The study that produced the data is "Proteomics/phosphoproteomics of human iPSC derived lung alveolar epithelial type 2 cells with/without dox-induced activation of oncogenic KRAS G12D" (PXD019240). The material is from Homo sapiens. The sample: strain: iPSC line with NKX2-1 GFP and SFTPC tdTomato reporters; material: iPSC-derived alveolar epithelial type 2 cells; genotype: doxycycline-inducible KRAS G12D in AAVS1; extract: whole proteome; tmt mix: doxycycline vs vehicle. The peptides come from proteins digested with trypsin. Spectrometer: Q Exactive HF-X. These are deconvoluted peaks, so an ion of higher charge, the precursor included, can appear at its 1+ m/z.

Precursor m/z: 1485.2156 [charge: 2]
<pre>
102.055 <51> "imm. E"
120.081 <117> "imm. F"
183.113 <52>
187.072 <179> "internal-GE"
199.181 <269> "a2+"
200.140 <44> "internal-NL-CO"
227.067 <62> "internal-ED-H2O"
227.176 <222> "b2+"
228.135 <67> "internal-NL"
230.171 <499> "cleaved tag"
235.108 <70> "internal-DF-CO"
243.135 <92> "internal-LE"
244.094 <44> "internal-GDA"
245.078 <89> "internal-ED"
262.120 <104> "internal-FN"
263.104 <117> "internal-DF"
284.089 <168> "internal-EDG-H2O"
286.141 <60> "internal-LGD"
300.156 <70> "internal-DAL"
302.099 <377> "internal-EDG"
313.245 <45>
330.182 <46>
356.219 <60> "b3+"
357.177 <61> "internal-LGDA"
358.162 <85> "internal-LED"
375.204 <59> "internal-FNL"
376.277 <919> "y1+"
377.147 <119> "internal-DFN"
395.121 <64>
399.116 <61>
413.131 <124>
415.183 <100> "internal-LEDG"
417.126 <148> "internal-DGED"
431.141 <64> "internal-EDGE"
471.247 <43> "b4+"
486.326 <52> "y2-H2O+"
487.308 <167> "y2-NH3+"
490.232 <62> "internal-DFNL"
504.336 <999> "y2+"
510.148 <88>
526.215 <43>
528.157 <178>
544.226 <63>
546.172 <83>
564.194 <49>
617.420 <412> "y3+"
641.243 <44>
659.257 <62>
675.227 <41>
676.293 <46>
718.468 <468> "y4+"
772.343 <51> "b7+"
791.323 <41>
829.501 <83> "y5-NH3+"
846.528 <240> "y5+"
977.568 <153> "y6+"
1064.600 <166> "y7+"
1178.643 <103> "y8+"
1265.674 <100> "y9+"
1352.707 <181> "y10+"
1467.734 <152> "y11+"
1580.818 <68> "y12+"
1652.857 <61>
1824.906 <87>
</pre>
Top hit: LLEDGEDFNLGDALDSSNSMQTIQK[+229.1629] (99%)
Modifications: a TMT 6/10/11-plex tag on K25; Calculated monoisotopic mass: 2968.4175 Da; Intensity explained: 86%; Order not shown by the fragments: G5-D7, F8-A13